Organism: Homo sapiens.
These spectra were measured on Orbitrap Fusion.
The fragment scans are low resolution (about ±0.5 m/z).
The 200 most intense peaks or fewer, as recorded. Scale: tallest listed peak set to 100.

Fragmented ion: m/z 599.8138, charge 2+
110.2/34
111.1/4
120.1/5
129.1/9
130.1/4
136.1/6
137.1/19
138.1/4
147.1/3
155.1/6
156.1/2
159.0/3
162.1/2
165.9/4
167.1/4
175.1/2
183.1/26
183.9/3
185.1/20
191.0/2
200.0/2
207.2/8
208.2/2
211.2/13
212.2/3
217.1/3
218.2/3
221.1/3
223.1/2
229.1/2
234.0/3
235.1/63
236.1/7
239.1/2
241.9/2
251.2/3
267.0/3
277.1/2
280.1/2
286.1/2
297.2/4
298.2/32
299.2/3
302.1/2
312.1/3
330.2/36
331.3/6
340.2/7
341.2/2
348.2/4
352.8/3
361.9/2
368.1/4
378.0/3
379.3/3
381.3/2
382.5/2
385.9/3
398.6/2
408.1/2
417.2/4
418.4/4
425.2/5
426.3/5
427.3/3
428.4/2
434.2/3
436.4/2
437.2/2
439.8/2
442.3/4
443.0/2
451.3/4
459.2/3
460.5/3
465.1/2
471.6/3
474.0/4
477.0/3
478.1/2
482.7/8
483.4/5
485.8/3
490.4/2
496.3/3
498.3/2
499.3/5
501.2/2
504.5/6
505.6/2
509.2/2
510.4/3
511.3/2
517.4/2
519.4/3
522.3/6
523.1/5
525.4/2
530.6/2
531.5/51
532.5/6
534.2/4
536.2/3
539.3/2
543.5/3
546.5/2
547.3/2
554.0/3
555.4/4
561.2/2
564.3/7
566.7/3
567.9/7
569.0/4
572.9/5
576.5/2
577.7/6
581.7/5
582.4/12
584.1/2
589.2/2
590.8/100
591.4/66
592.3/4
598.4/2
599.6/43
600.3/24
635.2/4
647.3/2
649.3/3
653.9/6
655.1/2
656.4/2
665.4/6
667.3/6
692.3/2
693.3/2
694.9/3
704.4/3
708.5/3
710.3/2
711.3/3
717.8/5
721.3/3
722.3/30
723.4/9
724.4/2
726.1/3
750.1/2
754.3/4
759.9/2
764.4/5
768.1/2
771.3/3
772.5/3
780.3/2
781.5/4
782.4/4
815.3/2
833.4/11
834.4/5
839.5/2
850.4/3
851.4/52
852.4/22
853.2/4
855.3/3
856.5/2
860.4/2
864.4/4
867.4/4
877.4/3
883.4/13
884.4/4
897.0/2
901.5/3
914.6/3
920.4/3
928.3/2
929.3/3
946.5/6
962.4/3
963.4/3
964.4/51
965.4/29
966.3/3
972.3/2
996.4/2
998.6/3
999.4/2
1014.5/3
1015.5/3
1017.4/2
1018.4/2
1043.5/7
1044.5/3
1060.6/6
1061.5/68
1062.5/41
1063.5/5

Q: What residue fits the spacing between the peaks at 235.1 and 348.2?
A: Subtraction gives 113.1, which matches the residue mass of leucine or isoleucine (L/I) (113.1).

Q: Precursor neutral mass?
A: The calculation (m/z − 1.00728) × 2 returns 1197.613 Da.

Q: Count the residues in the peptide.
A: Peptide length = 10 residues.

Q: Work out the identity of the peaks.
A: 185.1 [y1]; 298.2 [y2]; 564.3 [y4]; 722.3 [y6]; 851.4 [y7]; 964.4 [y8]; 482.7 [y8++]; 1061.5 [y9]; 531.5 [y9++]; 235.1 [b2]; 348.2 [b3]; 534.2 [b5]; 1014.5 [b9]; 833.4 [y7-H2O]; 946.5 [y8-H2O]; 217.1 [b2-H2O]; 330.2 [b3-H2O]; 459.2 [b4-H2O]; 754.3 [b7-H2O]; 883.4 [b8-H2O]; 996.4 [b9-H2O]; 590.8 [prec-H2O++]; 723.4 [y6 13C]; 852.4 [y7 13C]; 884.4 [b8-H2O 13C]; 965.4 [y8 13C]; 1062.5 [y9 13C]

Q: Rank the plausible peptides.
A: HPLEGTHELR(+10)
Chance of being right: 99%
Other candidates: none in contention

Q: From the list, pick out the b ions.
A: b2, b3, b5 and b9.

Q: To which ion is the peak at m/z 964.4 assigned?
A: What appears at m/z 964.4 is y8, namely the last 8 residues (LEGTHELR), charge 1+.

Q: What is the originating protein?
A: Zinc finger CCCH domain-containing protein 7A (ZC3H7A, Q8IWR0), residues 434 to 443.